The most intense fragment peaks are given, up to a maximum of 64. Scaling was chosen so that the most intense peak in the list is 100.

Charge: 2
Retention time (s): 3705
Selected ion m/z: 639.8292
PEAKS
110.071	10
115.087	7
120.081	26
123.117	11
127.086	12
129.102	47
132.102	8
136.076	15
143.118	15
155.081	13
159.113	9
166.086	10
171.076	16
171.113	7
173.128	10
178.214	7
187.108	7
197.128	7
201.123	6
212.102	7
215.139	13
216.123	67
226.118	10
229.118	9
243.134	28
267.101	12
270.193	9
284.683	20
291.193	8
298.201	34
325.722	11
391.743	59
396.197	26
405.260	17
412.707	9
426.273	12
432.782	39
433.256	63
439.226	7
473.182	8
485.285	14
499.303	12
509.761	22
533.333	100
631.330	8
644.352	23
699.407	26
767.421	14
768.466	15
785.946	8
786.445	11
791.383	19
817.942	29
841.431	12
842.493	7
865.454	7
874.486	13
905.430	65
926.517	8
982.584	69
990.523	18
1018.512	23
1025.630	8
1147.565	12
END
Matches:
1. RLYPNM[+15.9949]NLEL, 99%
Chemical formula: C56H91N15O17S; Precursor mass error: +0.0 ppm; Backbone bonds with an ion: 7 of 9
Marked peaks: [(132.10, "y1"), (270.19, "b2"), (433.26, "b3"), (644.35, "b5"), (791.38, "b6"), (396.20, "b6^2"), (905.43, "b7"), (1018.51, "b8"), (509.76, "b8^2"), (1147.57, "b9"), (243.13, "y2-H2O"), (841.43, "b7-CH4SO"), (405.26, "a3"), (990.52, "a8"), (473.18, "internal-PNM[+15.9949]N"), (136.08, "imm(Y)")]

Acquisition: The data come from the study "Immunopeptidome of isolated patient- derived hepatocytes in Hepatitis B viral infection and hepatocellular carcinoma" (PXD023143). Sample species: Homo sapiens. Conditions of this sample: extract: HLA-I bound peptides (immunoprecipitation). Digestion enzyme: none used. Tandem mass spectra were obtained on Orbitrap Fusion Lumos by means of HCD fragmentation.